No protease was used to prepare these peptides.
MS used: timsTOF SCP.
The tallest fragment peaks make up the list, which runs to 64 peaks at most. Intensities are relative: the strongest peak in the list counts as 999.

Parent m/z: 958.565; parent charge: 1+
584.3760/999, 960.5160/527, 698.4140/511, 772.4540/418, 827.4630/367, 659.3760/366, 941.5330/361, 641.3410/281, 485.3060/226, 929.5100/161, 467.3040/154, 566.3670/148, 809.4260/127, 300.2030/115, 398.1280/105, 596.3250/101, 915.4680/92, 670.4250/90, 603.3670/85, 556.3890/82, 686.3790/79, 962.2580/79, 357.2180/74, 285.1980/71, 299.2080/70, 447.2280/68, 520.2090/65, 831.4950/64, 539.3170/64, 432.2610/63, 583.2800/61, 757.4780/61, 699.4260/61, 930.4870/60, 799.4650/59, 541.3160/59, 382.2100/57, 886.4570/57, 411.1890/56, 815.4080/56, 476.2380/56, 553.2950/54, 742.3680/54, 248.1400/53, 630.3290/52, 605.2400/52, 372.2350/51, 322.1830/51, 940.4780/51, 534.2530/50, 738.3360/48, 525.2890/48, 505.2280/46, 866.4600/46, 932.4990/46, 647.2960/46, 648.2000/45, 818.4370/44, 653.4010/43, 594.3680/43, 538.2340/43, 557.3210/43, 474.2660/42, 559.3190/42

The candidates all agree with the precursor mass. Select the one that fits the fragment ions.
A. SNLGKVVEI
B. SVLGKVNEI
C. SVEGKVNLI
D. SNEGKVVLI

B = SVLGKVNEI.

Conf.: almost certain, 99%
Interpreted peaks:
y4 474.2660
y6 659.3760
y7 772.4540
b3 300.2030
b4 357.2180
b5 485.3060
b6 584.3760
b7 698.4140
b8 827.4630
y6-H2O 641.3410
b5-H2O 467.3040
b6-H2O 566.3670
b8-H2O 809.4260
a6 556.3890
a7 670.4250
a8 799.4650
prec-NH3 941.5330
internal-LGK 299.2080
b7 isotope 699.4260